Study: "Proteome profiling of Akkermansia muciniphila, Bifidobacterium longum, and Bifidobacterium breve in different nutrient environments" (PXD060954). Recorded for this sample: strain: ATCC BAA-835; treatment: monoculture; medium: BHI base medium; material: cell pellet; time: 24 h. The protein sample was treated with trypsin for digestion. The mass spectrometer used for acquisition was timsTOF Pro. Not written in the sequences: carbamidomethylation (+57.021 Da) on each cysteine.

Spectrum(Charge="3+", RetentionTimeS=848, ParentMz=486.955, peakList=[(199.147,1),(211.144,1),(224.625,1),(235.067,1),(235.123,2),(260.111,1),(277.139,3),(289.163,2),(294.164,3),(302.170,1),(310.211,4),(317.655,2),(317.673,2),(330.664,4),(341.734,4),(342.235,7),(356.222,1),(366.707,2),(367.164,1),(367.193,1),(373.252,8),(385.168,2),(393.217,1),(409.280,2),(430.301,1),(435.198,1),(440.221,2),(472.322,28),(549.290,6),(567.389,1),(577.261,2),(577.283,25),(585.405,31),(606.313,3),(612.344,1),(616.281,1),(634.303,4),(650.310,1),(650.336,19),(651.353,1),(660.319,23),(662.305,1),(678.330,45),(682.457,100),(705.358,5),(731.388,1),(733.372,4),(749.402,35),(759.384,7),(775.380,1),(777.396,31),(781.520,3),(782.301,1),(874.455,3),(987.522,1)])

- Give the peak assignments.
  m/z 373.252: y3 +VVR
m/z 472.322: y4 +V
m/z 585.405: y5 +L
m/z 682.457: y6 +P
m/z 341.734: y6++
m/z 781.520: y7 +V
m/z 294.164: b2 +HR
m/z 224.625: b4++ +PG
m/z 577.283: b5 +E
m/z 678.330: b6 +T
m/z 777.396: b7 +V
m/z 874.455: b8 +P
m/z 987.522: b9 +L
m/z 356.222: y3-NH3
m/z 277.139: b2-NH3
m/z 660.319: b6-H2O
m/z 330.664: b6-H2O++
m/z 759.384: b7-H2O
m/z 549.290: a5
m/z 650.336: a6
m/z 749.402: a7
m/z 211.144: PL internal
m/z 310.211: VPL internal
m/z 385.168: PGET internal
m/z 409.280: VPLV internal
m/z 440.221: RPGE internal

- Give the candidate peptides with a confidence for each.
    HRPGETVPLVVVR (firm)

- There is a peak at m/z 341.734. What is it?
  The ion at m/z 341.734 is y6++, corresponding to the last 6 residues (PLVVVR), charge 2+.

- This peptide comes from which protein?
  Peptidase S1 and S6 chymotrypsin/Hap (Amuc_0176, B2ULX6), residues 293 to 305.

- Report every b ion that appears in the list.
  b2, b4, b5, b6, b7, b8 and b9.